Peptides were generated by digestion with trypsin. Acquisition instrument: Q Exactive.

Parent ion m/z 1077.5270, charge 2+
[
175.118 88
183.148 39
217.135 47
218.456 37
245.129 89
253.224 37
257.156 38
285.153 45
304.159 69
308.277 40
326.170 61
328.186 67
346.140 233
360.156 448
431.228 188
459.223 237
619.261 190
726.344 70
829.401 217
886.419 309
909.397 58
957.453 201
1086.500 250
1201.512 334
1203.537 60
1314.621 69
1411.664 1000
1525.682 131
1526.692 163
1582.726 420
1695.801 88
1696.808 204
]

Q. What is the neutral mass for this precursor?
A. The m/z less the proton mass (1.00728), all multiplied by 2, is 2153.039 Da.

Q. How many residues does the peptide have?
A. The peptide has 20 residues.

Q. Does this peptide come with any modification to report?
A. Negative.

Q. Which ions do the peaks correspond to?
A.
y1 +R: 175.118
y2 +E: 304.159
y5 +GEE: 619.261
y7 +PI: 829.401
y8 +G: 886.419
y9 +A: 957.453
y10 +E: 1086.500
y11 +D: 1201.512
y12 +I: 1314.621
y13 +P: 1411.664
y14 +N: 1525.682
y15 +G: 1582.726
y16 +L: 1695.801
b2 +IM: 245.129
b3 +D: 360.156
b4 +V: 459.223
b7-NH3: 726.344
a2: 217.135
a4: 431.228
LGN internal: 285.153
PID internal: 326.170
DVL internal: 328.186
MDV internal: 346.140
y14 13C: 1526.692

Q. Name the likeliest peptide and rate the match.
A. IMDVLGNPIDEAGPIGEEER
Conf.: 99%

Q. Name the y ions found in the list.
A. y1, y2, y5, y7, y8, y9, y10, y11, y12, y13, y14, y15 and y16.

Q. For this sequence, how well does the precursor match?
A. From the calculated m/z, 1077.5228, an error of +3.9 ppm follows.

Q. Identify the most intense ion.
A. m/z 1411.664 represents y13, namely the last 13 residues (PIDEAGPIGEEER), charge 1+.

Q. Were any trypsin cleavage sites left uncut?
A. It has none.